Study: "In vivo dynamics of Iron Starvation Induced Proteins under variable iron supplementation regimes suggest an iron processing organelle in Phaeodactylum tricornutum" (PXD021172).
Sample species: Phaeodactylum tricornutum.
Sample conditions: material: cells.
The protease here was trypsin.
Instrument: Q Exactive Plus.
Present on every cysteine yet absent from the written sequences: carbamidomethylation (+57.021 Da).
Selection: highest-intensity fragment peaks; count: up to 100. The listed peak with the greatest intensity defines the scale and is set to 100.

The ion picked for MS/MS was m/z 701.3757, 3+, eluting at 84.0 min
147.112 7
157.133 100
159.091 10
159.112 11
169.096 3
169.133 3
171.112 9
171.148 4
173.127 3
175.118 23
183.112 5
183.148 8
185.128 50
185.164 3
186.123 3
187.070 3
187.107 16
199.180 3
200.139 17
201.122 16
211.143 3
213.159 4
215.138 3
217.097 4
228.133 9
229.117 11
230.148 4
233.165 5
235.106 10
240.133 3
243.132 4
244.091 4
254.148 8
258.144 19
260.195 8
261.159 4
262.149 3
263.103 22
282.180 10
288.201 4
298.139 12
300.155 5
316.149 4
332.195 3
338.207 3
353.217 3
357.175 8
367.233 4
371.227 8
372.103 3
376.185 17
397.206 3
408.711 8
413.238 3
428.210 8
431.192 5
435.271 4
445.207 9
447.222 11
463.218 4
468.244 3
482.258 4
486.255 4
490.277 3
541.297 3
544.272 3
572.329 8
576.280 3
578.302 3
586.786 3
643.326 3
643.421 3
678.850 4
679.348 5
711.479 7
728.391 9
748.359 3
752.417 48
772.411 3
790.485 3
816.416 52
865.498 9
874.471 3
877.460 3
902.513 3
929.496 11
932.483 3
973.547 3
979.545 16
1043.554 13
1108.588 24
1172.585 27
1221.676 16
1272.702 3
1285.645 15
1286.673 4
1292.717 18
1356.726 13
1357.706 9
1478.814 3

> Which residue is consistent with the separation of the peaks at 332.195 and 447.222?
The difference is 115.027, which corresponds to aspartate (D), residue mass 115.027.

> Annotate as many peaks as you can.
y1+ at 175.12 | y2+ at 288.20 | y3+ at 435.27 | y4+ at 572.33 | y6+ at 816.42 | y6++ at 408.71 | y7+ at 929.50 | y8+ at 1043.55 | y9+ at 1172.59 | y11++ at 678.85 | y12++ at 728.39 | b2+ at 185.13 | b3+ at 332.20 | b4+ at 447.22 | y6-CH4SO+ at 752.42 | y7-CH4SO+ at 865.50 | y8-CH4SO+ at 979.55 | y9-CH4SO+ at 1108.59 | y10-CH4SO+ at 1221.68 | y13-CH4SO+ at 1478.81 | y15-NH3++ at 877.46 | a2+ at 157.13 | internal SVA-H2O at 240.13 | internal SVA at 258.14 | internal DLS-H2O at 298.14 | internal DLS at 316.15 | internal IEN at 357.18 | internal LSVA at 371.23 | internal LFD at 376.19 | internal VAIE at 413.24 | internal AIEN at 428.21 | internal FDLS at 463.22 | y11++ iso1 at 679.35

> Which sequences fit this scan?
#1 ALFDLSVAIENLPM(ox)HFLR: very strong

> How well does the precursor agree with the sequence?
Error in ppm: +1.1 (calculated m/z 701.3750).

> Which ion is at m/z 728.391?
Peak at m/z 728.391, assigned y12++: the last 12 residues (VAIENLPMHFLR), charge 2+.